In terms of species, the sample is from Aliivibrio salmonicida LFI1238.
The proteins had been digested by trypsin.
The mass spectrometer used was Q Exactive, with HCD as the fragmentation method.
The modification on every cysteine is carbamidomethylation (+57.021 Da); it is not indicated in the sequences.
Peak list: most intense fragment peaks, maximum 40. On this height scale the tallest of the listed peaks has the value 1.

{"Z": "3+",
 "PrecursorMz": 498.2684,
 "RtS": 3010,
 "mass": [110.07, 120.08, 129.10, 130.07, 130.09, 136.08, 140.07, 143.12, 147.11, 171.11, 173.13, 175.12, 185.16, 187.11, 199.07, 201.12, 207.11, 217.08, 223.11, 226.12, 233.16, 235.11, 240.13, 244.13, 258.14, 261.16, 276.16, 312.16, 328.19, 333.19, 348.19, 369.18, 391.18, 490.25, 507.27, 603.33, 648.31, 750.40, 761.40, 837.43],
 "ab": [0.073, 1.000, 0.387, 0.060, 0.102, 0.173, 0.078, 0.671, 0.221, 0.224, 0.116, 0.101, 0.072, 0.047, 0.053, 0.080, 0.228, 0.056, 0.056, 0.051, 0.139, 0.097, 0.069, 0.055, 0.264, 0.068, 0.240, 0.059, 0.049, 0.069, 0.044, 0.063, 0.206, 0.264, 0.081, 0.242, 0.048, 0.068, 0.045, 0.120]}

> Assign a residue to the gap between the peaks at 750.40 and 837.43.
Gap of 87.03 observed, consistent with residue mass 87.03 for serine (S).

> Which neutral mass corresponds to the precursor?
1491.783 Da, the result of (m/z minus 1.00728) times 3.

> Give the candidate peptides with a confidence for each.
- GLESLGVSFIVDEK: 0.99

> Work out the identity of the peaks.
ion	m/z
Imm-F	120.08
y1-H2O	129.10
y1-NH3	130.09
a2	143.12
y1	147.11
b2	171.11
internal SL-CO	173.13
internal VS	187.11
internal ES-H2O	199.07
internal SL	201.12
internal SF-CO	207.11
internal ES	217.08
internal GVS-H2O	226.12
internal FI-CO	233.16
internal SF	235.11
internal GVS	244.13
y2-H2O	258.14
internal FI	261.16
y2	276.16
internal IVD	328.19
internal SFI	348.19
b4-H2O	369.18
y3	391.18
y4	490.25
y5	603.33
y6	750.40
y7	837.43

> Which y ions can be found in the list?
y1, y2, y3, y4, y5, y6 and y7.

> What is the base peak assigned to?
Identity of m/z 120.08: Imm-F - the immonium ion of phenylalanine.

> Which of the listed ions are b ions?
b2.

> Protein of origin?
Aminotransferase class-V (VSAL_I0445, B6ELR7), residues 287 to 300.